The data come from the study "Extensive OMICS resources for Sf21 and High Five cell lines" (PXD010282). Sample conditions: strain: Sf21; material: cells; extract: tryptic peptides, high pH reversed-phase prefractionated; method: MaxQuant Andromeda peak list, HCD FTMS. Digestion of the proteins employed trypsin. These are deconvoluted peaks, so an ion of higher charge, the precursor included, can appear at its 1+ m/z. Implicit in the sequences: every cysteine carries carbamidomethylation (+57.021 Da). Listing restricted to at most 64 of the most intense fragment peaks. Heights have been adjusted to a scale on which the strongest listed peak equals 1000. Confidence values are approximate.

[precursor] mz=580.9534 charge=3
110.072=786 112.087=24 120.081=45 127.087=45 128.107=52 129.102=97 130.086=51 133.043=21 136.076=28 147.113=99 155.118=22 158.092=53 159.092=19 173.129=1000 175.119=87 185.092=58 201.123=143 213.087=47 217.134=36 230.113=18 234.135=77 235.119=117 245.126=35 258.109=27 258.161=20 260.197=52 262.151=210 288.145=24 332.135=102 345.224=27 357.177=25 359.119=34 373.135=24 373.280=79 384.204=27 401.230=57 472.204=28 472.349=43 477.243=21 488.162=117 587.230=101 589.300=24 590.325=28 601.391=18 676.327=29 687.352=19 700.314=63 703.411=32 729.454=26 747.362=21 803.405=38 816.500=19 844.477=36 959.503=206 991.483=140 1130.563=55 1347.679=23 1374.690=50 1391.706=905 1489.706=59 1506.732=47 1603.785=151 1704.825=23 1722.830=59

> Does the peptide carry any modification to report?
Modifications to report: none.

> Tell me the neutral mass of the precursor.
Using (m/z − 1.00728) × 3, the mass is 1739.838 Da.

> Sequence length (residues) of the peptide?
Length: 15 residues.

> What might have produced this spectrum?
HPDPFRPFASPTESR, probability 99%

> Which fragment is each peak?
110.072 (imm(H)), 112.087 (imm(R-NH3)), 120.081 (imm(F)), 158.092 (y1-NH3), 175.119 (y1), 185.092 (internal SP), 213.087 (internal PD), 235.119 (b2), 245.126 (y2-NH3), 262.151 (y2), 332.135 (b3-H2O), 357.177 (internal ASPT), 401.230 (internal PFR), 589.300 (y5), 676.327 (y6), 687.352 (y12-H2O(2+)), 747.362 (y7), 991.483 (y9), 1130.563 (y10-NH3), 1374.690 (y12-NH3), 1391.706 (y12), 1489.706 (y13-NH3), 1506.732 (y13), 1603.785 (y14)

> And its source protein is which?
Protein bric-a-brac 1 isoform X1 (LOC118282471, A0A9R0ETH8, Spodoptera frugiperda), residues 492 to 506 (shared; other genes: 1).

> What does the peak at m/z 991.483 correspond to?
The signal at m/z 991.483 is annotated y9: the last 9 residues (PFASPTESR), charge 1+.

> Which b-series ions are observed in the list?
b2.

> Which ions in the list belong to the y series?
y1, y2, y5, y6, y7, y9, y12, y13 and y14.